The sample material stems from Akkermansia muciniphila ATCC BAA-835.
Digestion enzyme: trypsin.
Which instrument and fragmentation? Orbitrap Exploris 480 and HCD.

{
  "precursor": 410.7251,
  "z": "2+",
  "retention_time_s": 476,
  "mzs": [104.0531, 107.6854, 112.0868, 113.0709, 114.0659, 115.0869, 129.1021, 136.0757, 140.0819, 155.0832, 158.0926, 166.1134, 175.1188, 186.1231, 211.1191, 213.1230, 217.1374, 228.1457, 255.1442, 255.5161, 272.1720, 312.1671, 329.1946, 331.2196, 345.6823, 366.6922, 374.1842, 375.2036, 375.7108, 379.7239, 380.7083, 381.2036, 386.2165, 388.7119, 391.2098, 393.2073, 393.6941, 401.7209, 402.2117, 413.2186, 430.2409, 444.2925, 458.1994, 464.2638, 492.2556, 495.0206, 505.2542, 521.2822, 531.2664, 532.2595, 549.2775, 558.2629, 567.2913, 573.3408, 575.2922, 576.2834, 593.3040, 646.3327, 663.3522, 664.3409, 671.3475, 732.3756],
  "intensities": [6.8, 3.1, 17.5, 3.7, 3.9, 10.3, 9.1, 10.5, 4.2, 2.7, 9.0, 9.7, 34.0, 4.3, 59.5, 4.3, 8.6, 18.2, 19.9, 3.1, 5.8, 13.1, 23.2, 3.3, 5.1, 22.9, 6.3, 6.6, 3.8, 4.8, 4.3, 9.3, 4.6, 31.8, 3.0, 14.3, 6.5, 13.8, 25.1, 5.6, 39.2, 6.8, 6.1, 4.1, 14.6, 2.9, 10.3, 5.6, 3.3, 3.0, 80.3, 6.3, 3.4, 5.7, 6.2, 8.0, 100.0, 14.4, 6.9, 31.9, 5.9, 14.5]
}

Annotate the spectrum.
ion	m/z
y1 +R	175.1188
y2 +P	272.1720
y3 +G	329.1946
y4 +T	430.2409
y5 +Y	593.3040
y6²⁺ +R	375.2036
b2 +AR	228.1457
b3 +Y	391.2098
b4 +T	492.2556
b5 +G	549.2775
b6 +P	646.3327
y1-NH3	158.0926
y2-NH3	255.1442
y3-NH3	312.1671
y4-NH3	413.2186
y5-H2O	575.2922
y5-NH3	576.2834
y6-NH3	732.3756
y6-NH3²⁺	366.6922
b2-NH3	211.1191
b3-NH3	374.1842
b5-H2O	531.2664
a4	464.2638
a5	521.2822
precursor-H2O²⁺	401.7209
precursor-NH3²⁺	402.2117
internal GP	155.0832
Imm-R-NH3	112.0868
Imm-Y	136.0757

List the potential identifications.
ARYTGPR
Reliability: high

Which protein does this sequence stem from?
Small ribosomal subunit protein uS4 (rpsD, B2UNG3), residues 2 to 8.